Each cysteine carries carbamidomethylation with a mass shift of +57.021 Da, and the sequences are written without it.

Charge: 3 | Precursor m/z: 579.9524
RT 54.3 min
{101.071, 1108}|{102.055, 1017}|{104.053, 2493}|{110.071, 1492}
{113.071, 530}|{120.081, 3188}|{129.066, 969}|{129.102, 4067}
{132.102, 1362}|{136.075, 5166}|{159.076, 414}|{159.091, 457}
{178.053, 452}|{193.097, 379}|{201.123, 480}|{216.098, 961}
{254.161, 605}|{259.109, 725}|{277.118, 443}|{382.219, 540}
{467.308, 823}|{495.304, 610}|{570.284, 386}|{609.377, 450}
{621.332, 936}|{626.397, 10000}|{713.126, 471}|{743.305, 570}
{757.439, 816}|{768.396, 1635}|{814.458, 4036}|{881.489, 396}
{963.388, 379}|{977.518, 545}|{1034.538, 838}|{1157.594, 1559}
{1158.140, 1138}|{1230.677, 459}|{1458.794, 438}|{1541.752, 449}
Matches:
  GASQAGMTGYGMPRQIL - near certain, 99%
Mods: none; Monoisotopic mass: 1736.8338 Da; Precursor error: +0.9 ppm; Intensity explained: 59%; Backbone bonds with an ion: 8 of 16; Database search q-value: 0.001; Taxon: Mus musculus
Ions assigned: [(101.071, "a2"), (104.053, "Imm-M"), (129.066, "b2"), (132.102, "y1"), (136.075, "Imm-Y"), (159.076, "internal-AS"), (216.098, "b3"), (254.161, "internal-PR"), (382.219, "internal-PRQ"), (495.304, "internal-PRQI"), (609.377, "y5-NH3"), (626.397, "y5"), (743.305, "b9-H2O"), (757.439, "y6"), (814.458, "y7"), (963.388, "b11-H2O"), (977.518, "y8"), (1034.538, "y9")]

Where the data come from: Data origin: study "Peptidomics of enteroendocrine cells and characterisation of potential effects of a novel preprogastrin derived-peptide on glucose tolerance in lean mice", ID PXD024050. Sample: Mus musculus. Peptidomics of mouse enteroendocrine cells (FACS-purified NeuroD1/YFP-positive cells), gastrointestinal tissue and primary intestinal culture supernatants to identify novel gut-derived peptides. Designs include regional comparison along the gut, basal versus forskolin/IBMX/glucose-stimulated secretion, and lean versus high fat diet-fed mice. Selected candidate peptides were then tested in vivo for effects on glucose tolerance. The samples were not digested with a protease. Analysis was carried out on Q Exactive.